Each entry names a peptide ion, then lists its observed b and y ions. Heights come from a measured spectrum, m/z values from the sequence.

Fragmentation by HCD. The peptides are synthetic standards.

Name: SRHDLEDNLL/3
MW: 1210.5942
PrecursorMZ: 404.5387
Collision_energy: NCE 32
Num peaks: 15
132.10 61 y1
191.10 3 b3^2
244.14 15 b2
245.19 5 y2
248.62 52 b4^2
305.16 33 b5^2
369.68 42 b6^2
381.20 14 b3
427.19 85 b7^2
484.22 33 b8^2
496.23 100 b4
609.31 39 b5
738.35 21 b6
853.38 73 b7
967.42 41 b8

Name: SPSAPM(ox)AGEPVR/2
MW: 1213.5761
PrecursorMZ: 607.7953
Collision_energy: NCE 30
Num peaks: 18
175.12 5 y1
185.09 19 b2
272.12 15 b3
343.16 19 b4
371.24 13 y3
388.19 2 y7^2
436.72 80 y8^2
472.24 13 y9^2
500.28 1 y4
557.30 10 y5
564.28 19 y11^2
628.34 15 y6
775.38 8 y7
844.35 2 b9
872.43 100 y8
943.47 13 y9
1030.50 21 y10
1040.47 2 b11

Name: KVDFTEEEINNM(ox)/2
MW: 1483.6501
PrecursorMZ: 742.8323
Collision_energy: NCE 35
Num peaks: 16
166.05 100 y1
228.17 7 b2
280.10 79 y2
343.20 17 b3
394.14 29 y3
425.20 3 b7^2
490.27 14 b4
507.22 7 y4
591.31 16 b5
636.27 4 y5
660.31 3 b11^2
720.36 26 b6
849.40 33 b7
978.44 71 b8
1091.53 27 b9
1205.57 7 b10

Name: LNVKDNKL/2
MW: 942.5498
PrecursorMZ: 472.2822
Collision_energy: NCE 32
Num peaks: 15
132.10 13 y1
228.13 100 b2
260.20 20 y2
309.18 8 y5^2
327.20 8 b3
358.72 13 y6^2
374.24 22 y3
415.74 50 y7^2
489.27 24 y4
570.32 25 b5
617.36 54 y5
684.37 10 b6
716.43 42 y6
812.46 10 b7
830.47 40 y7

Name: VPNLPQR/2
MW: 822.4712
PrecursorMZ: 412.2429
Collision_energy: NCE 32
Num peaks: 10
175.12 17 y1
197.13 8 b2
303.18 5 y2
311.17 7 b3
362.71 98 y6^2
400.23 100 y3
424.26 2 b4
513.31 45 y4
627.36 92 y5
724.41 41 y6